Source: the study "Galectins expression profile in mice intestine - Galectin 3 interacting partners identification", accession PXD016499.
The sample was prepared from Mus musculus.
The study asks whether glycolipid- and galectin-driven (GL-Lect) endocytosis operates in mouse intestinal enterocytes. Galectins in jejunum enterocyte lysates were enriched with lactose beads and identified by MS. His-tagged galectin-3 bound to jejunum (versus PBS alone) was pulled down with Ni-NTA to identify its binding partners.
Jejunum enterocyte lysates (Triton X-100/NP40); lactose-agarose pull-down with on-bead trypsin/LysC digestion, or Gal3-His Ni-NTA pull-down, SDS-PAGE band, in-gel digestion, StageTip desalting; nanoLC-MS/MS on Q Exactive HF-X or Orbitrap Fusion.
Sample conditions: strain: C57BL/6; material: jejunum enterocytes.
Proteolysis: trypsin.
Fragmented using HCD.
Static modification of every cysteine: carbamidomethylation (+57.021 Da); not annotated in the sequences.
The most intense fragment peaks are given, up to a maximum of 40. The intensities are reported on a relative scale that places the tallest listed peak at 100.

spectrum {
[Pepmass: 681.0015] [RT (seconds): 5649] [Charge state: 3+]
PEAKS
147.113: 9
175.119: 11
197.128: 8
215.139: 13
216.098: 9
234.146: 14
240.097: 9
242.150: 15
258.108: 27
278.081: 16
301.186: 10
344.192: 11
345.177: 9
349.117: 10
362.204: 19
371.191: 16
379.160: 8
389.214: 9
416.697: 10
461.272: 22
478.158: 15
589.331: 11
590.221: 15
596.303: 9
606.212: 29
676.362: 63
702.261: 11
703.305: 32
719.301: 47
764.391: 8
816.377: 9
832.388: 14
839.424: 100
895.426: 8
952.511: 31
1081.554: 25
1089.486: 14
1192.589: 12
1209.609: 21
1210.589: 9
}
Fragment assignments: 147.113 = y1, 216.098 = SQ internal, 234.146 = y2, 240.097 = EQ-H2O internal, 242.150 = QI internal, 258.108 = EQ internal, 278.081 = b2, 344.192 = y3-H2O, 345.177 = y3-NH3, 349.117 = b3, 362.204 = y3, 371.191 = EQI internal, 379.160 = YSQ internal, 461.272 = y4, 478.158 = b4, 589.331 = y5, 596.303 = y10-H2O^2, 606.212 = b5, 676.362 = y6, 719.301 = b6, 832.388 = b7, 839.424 = y7, 952.511 = y8, 1081.554 = y9, 1089.486 = b9, 1192.589 = y10-NH3, 1209.609 = y10
Peptide call: NM[+31.9898]AEQIIQEIYSQVQSK
Estimated probability: 0.85
Molecular formula: C86H141N23O32S; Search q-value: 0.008; Protein: Transketolase (Tkt, P40142); Precursor neutral mass: 2039.983 Da; Residues whose order the peaks leave open: N1-M2